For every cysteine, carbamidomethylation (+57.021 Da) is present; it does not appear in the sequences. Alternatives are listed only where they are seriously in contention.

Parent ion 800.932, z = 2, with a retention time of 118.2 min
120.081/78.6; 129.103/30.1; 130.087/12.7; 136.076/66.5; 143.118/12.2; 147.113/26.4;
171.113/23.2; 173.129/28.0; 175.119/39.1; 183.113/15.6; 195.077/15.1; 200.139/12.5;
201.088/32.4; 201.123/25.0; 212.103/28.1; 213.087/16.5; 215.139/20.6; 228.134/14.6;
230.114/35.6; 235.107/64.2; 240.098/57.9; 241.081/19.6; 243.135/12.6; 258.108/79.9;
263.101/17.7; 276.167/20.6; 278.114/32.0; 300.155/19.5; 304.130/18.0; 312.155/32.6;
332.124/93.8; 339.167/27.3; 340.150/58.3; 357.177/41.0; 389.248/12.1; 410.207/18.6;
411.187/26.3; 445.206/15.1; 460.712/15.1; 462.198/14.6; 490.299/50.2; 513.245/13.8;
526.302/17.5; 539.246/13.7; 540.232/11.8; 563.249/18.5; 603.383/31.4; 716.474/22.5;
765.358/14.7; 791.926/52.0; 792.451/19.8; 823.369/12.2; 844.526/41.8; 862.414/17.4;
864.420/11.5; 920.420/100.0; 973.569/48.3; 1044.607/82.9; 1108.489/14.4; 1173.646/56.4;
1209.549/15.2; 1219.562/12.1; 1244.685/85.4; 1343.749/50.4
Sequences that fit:
1) QEVAEAEQLITITR (0.99)
Modifications: none
Chemical formula: C68H117N19O25
Calculated monoisotopic mass: 1599.8468 Da
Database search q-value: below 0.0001
Protein: Coatomer subunit alpha (copa-1, Q9N4H7)
Position in protein: 1054-1067
Neutral mass: 1599.849 Da
Order not fixed by the main ion series: Q1-E2
Assignments: 1244.685: y11, 1044.607: y9, 258.108: b2, 340.150: b3-NH3, 240.098: b2-H2O, 1173.646: y10, 791.926: precursor-H2O^2, 1343.749: y12, 490.299: y4, 973.569: y8, 844.526: y7, 357.177: b3, 175.119: y1, 230.114: a2, 201.088: int(AE), 603.383: y5, 339.167: b3-H2O, 411.187: b4-NH3, 171.113: int(VA), 716.474: y6, 276.167: y2, 215.139: int(IT), 241.081: b2-NH3, 300.155: int(EVA), 410.207: b4-H2O, 539.246: b5-H2O, 143.118: int(VA-CO), 389.248: y3, 540.232: b5-NH3

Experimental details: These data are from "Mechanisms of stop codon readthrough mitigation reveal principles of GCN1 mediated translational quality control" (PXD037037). The study's record names Caenorhabditis elegans and Homo sapiens. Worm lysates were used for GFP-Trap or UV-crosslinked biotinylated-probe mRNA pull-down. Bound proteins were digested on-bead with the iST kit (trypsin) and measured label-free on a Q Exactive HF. Digestion: trypsin. Mass spectrometer Q Exactive HF, fragmentation HCD.